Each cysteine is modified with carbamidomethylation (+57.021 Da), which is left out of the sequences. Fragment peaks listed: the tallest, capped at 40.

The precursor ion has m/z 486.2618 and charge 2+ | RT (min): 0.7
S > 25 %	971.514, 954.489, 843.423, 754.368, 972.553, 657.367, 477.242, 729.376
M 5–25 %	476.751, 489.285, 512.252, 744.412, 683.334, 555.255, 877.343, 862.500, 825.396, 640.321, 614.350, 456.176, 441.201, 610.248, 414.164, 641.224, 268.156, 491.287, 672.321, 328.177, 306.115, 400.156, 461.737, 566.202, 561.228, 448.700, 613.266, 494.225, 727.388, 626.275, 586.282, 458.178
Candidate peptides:
  KNDEPVAAK | 99%
Molecular formula: C41H70N12O15; Theoretical neutral mass: 970.5084 Da; Mass error: +0.7 ppm; Intensity explained: 36%; Source protein: Uncharacterized protein (SAMN05444388_101399, A0A1M6R1M9); Location: 45-53; Organism: Flavobacterium johnsoniae; Precursor neutral mass: 970.509 Da; Order taken from the database: E4-V6
Peak identities:
614.350,y6
683.334,b6
729.376,y7
754.368,b7
825.396,b8
843.423,y8
971.514,parent

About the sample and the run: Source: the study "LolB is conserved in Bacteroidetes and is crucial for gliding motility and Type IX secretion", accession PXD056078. The biological source of the sample is Flavobacterium johnsoniae. Enzyme: trypsin. Measurements were performed with timsTOF Pro as the instrument.